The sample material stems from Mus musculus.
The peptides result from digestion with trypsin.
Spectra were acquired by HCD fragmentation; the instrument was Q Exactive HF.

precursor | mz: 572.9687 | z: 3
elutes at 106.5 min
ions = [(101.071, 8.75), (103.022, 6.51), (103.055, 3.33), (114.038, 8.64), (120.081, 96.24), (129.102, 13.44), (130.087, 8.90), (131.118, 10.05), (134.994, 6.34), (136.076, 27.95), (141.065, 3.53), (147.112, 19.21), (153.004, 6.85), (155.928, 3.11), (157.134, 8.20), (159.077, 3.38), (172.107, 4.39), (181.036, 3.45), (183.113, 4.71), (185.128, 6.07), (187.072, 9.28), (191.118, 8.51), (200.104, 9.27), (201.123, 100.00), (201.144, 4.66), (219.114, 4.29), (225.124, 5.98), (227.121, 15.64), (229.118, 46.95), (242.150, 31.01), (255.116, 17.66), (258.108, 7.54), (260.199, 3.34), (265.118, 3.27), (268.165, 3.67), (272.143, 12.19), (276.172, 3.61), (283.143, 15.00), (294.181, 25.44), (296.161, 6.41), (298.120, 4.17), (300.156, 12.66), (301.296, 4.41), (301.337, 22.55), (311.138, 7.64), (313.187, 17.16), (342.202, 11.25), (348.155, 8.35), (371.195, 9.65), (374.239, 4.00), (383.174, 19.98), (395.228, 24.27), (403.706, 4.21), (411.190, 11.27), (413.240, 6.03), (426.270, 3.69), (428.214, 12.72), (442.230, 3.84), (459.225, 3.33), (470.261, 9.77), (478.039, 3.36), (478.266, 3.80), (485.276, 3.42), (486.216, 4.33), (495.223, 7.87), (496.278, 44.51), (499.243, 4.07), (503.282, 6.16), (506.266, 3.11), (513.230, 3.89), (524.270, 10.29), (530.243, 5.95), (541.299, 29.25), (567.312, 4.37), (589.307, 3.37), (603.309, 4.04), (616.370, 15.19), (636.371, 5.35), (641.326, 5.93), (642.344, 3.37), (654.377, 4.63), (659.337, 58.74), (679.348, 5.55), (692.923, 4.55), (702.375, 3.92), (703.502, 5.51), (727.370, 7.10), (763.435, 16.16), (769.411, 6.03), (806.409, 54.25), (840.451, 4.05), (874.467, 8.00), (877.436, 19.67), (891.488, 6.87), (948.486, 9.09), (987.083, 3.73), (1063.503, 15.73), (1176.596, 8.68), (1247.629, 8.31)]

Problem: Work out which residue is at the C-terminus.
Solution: Lysine (K).

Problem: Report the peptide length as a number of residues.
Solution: 15 residues in total.

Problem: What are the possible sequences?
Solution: DILQALDAAFYTTFK (near certain)

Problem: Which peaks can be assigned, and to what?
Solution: 147.11 = y1; 294.18 = y2; 395.23 = y3; 496.28 = y4; 659.34 = y5; 806.41 = y6; 403.71 = y6(2+); 877.44 = y7; 948.49 = y8; 1063.50 = y9; 1176.60 = y10; 1247.63 = y11; 229.12 = b2; 342.20 = b3; 470.26 = b4; 541.30 = b5; 654.38 = b6; 769.41 = b7; 840.45 = b8; 129.10 = y1-18; 130.09 = y1-17; 276.17 = y2-18; 478.27 = y4-18; 641.33 = y5-18; 679.35 = y12-18(2+); 524.27 = b5-17; 636.37 = b6-18; 201.12 = a2; 157.13 = internal-AL-28; 159.08 = internal-DA-28; 172.11 = internal-QA-28; 185.13 = internal-AL; 187.07 = internal-DA; 191.12 = internal-AF-28; 200.10 = internal-QA; 219.11 = internal-AF; 242.15 = internal-LQ; 258.11 = internal-DAA; 265.12 = internal-YT; 283.14 = internal-FY-28; 300.16 = internal-ALD; 311.14 = internal-FY; 313.19 = internal-LQA; 371.20 = internal-ALDA; 426.27 = internal-ILQA; 428.21 = internal-QALD; 513.23 = internal-FYTT; 101.07 = Imm-Q; 120.08 = Imm-F; 136.08 = Imm-Y

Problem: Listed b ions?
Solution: b2, b3, b4, b5, b6, b7 and b8.